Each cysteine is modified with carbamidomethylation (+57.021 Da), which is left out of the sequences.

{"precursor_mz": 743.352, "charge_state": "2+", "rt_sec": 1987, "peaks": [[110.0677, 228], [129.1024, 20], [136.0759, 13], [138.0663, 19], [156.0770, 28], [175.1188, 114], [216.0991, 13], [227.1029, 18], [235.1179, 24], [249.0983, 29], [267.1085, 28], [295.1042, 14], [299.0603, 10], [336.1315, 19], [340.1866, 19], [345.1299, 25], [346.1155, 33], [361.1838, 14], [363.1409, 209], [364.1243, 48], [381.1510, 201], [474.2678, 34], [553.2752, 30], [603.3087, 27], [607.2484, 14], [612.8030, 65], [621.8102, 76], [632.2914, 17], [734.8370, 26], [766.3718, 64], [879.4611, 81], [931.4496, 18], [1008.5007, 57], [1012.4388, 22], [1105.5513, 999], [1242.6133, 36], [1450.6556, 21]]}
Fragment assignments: 136.0759 Imm-Y, 175.1188 y1, 216.0991 a2, 227.1029 internal-PE, 235.1179 internal-HP, 249.0983 internal-EH-H2O, 267.1085 internal-EH, 340.1866 internal-PEL, 361.1838 y3, 363.1409 b3-H2O, 364.1243 b3-NH3, 381.1510 b3, 474.2678 y4, 553.2752 y9++, 603.3087 y5, 607.2484 b5, 612.8030 y10-H2O++, 621.8102 y10++, 632.2914 internal-PELYE, 734.8370 precursor-NH3++, 766.3718 y6, 879.4611 y7, 1008.5007 y8, 1012.4388 b8, 1105.5513 y9, 1242.6133 y10
Putative peptide: NEHPELYEIADR (confident, 99%)
PTMs: none
Chemical formula: C64H96N18O23
Intensity explained: 84%
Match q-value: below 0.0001
Protein match: Exo-1,4-beta-D-glucosaminidase (SMACR_05835, A0A8S8ZJT7)
Species: Sordaria macrospora
Neutral mass: 1484.689 Da

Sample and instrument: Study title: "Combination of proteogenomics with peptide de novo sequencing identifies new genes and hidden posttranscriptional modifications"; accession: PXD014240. This sample is of Sordaria macrospora origin. Enzyme: trypsin.